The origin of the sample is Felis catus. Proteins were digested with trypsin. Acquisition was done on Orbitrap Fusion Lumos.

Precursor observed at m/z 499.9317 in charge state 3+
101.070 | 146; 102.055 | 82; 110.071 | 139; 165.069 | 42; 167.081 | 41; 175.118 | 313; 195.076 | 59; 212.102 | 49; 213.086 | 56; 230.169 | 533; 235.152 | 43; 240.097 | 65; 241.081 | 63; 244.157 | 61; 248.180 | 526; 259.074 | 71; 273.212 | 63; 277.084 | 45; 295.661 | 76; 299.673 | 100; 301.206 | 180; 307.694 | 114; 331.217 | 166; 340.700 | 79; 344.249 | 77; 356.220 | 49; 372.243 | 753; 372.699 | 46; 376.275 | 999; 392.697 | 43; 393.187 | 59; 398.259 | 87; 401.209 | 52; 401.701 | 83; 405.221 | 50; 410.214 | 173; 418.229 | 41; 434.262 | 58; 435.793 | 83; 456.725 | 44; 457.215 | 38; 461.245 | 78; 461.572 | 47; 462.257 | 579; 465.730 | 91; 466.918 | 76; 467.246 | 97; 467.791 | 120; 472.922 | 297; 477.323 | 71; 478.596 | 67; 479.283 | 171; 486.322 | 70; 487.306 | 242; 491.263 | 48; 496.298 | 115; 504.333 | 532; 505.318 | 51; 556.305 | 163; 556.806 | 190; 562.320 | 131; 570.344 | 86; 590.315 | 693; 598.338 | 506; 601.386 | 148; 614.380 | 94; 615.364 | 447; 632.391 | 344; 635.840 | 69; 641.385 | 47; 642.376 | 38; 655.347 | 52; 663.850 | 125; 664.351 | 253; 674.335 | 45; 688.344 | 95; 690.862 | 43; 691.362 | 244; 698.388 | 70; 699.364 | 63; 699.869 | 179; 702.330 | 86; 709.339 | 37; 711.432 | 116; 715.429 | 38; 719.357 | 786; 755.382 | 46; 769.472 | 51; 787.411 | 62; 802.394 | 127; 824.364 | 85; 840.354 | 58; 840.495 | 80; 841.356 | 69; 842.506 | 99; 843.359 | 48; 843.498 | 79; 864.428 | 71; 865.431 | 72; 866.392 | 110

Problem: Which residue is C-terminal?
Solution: K, lysine.

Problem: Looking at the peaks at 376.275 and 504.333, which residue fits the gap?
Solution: A gap of 128.058 fits glutamine (Q), residue mass 128.059.

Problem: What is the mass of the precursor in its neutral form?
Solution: 1496.773 Da [(m/z − 1.00728) × 3].

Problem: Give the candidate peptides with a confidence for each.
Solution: [TMT6plex]-TMQEM[Oxidation]QQK[TMT6plex] (high)

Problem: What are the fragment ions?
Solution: 101.070 Imm-Q; 102.055 Imm-E; 230.169 intact tag; 244.157 y2-NH3(2+); 331.217 b1; 376.275 y1; 434.262 a2; 462.257 b2; 478.596 parent-CH4SO(3+); 486.322 y2-H2O; 487.306 y2-NH3; 504.333 y2; 562.320 a3; 590.315 b3; 614.380 y3-H2O; 615.364 y3-NH3; 632.391 y3; 691.362 a4; 702.330 b4-NH3; 715.429 y4-CH4SO; 719.357 b4; 802.394 b5-CH4SO; 866.392 b5

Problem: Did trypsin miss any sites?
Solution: No site was missed.

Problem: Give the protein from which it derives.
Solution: Actinin alpha 4 (ACTN4, A0ABI8AA22), residues 437 to 444.

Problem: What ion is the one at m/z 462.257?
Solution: At m/z 462.257 the ion is b2, which denotes the first 2 residues (TM), charge 1+.

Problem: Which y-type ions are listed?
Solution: y1, y2 and y3.